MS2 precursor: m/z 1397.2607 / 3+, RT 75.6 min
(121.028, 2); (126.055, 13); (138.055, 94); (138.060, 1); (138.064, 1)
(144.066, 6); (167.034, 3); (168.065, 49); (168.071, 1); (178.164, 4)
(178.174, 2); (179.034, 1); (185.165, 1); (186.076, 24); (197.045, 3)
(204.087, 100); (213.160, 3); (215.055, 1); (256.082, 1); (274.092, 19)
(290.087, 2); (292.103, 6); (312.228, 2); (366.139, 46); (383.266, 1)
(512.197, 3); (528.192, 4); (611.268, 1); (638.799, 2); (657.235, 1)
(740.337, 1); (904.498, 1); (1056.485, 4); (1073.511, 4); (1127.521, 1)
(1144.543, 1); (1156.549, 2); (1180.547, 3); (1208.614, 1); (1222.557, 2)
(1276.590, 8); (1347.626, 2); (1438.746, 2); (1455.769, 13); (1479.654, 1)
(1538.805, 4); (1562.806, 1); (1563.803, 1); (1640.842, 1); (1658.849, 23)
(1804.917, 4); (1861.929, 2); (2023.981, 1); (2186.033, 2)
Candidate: VLVAPPSEEANTTK with an N-glycan of about 2733 Da, composition not settled, taking the precursor as the M+1 isotope peak (good, 90%)
Fragment matches: 204.087 HexNAc | 138.055 HexNAc fragment | 168.065 HexNAc-2H2O | 366.139 HexHexNAc | 186.076 HexNAc-H2O | 1658.849 Y1 | 274.092 NeuAc-H2O | 1455.769 Y0 | 292.103 NeuAc | 144.066 HexNAc fragment | 1073.511 y10 | 1056.485 y10-NH3 | 1804.917 Y1+Fuc | 528.192 Hex2HexNAc | 512.197 HexHexNAcFuc | 213.160 b2 | 312.228 b3 | 1861.929 Y2 | 2186.033 Y4 | 2023.981 Y3 | 383.266 b4 | 611.268 internal PPSEEA | 1127.521 y11-NH3 | 1208.614 b12 | 1144.543 y11 | 657.235 HexHexNAcNeuAc | 185.165 a2

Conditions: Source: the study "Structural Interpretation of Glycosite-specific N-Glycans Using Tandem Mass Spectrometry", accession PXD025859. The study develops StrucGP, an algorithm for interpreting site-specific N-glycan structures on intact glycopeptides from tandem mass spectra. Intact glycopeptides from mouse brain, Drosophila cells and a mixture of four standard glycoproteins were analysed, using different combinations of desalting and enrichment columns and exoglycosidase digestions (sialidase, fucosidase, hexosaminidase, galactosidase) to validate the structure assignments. Experimental condition: organism: Mus musculus; material: brain; treatment: untreated; extract: C18 desalting, MAX then HILIC glycopeptide enrichment. Cleaved with trypsin. Tandem mass spectra were obtained on Orbitrap Fusion Lumos by means of HCD fragmentation.